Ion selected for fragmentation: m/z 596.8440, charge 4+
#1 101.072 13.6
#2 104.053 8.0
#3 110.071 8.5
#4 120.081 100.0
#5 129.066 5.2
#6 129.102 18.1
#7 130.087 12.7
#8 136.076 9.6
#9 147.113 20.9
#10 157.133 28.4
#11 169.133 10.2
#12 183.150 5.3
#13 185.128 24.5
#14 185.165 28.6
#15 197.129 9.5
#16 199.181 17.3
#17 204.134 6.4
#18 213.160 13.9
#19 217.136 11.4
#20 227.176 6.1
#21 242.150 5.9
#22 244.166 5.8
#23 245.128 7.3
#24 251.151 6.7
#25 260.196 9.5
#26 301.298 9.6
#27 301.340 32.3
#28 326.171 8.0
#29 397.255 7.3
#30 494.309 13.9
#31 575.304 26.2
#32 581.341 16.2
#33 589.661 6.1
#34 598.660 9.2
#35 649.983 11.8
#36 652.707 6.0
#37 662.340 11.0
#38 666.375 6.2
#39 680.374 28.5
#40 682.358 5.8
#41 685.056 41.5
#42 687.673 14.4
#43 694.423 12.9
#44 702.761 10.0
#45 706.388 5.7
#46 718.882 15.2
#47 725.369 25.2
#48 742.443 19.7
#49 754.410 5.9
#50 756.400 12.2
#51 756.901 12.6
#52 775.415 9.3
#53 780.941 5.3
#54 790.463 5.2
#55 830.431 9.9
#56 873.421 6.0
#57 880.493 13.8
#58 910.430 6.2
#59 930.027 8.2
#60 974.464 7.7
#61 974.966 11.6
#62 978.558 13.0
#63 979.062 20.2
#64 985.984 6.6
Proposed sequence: ALFPPVEFPAPRGTPLISPHIK, near certain, 99%
Mods: none | Chemical formula: C115H178N28O27 | Calculated monoisotopic mass: 2383.3416 Da | Precursor mass error: +2.2 ppm | Share of listed intensity explained: 52% | Bond coverage: 13 of 21 | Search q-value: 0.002 | From protein: Fatty acid synthase (Fasn, P19096) | Residues: 814-835 | Organism: Mus musculus | Observed mass: 2383.347 Da | Cleavage: one end was not made by the enzyme
Marked peaks:
- immonium H, 110.071
- immonium F, 120.081
- y1-H2O, 129.102
- y1-NH3, 130.087
- y1, 147.113
- a2, 157.133
- int PV-CO, 169.133
- b2, 185.128
- int PV, 197.129
- int LI-CO, 199.181
- int LI, 227.176
- int FP, 245.128
- int HI, 251.151
- y2, 260.196
- int PVE, 326.171
- y3, 397.255
- y4, 494.309
- y5, 581.341
- y18^3, 652.707
- y19^3, 685.056
- y6, 694.423
- y14^2, 742.443
- b7, 754.410
- y16^2, 880.493
- y17^2, 930.027
- y18^2, 978.558
- y18^2 isotope, 979.062

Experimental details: The biological source of the sample is Mus musculus. Recorded for this sample: strain: C57BL/10J; extract: SDS lysate, MED FASP LysC and trypsin digest. Digestion of the proteins employed trypsin. Spectra were acquired by HCD fragmentation; the instrument was Q Exactive HF.